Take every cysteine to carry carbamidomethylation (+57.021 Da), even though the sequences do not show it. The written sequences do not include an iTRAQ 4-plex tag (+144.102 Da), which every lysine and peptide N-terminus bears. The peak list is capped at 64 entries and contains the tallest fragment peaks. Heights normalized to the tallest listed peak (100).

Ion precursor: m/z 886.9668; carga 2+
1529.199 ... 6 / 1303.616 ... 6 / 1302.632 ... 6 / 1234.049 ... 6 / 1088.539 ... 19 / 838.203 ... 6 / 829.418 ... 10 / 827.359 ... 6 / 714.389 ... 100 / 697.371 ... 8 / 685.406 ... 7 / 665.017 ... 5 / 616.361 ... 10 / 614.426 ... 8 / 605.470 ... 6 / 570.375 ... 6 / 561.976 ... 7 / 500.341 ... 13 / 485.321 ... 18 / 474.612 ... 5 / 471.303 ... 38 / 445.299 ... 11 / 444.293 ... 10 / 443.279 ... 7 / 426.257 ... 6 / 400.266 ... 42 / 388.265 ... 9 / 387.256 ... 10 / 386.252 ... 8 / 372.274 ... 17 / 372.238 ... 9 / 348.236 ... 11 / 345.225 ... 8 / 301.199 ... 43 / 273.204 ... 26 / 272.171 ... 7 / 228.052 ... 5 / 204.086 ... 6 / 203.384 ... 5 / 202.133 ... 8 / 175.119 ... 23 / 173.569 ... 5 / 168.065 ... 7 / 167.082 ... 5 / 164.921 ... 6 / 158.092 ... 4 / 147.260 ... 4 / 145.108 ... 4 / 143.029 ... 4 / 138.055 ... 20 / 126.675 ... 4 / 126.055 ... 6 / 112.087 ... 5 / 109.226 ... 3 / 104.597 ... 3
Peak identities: R-NH3 immonium 112.087 | intact tag 145.108 | y1-NH3 158.092 | y1 175.119 | b1 202.133 | a2 273.204 | b2 301.199 | a3 372.274 | b3 400.266 | b4 471.303 | b5 570.375 | b6 685.406 | y8-NH3 697.371 | y8 714.389 | y9 829.418 | y12 1088.539 | y14 1302.632
Candidate peptides:
#1 GVVAVDSTAN[+0.9840]GGPALGSR	high, 99%
Formula: C71[13C]3H125N22[15N]O27 | Calculated monoisotopic mass: 1771.9186 Da | Error: +0.2 ppm | Backbone bonds with an ion: 9 of 17 | From protein: Amino acid transporter (Slc1a5, Q5U647) | Species: Mus musculus | Neutral mass: 1771.919 Da | Order not fixed by the main ion series: S7-A9, G11-S17

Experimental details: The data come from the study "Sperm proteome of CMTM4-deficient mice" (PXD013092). This sample is of Mus musculus origin. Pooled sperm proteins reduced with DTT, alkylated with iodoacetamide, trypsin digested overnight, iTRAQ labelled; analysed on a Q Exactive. Recorded for this sample: material: sperm; itraq mix: Cmtm4 knockout and wild type. The sample was digested using trypsin. Analysis was carried out on Q Exactive.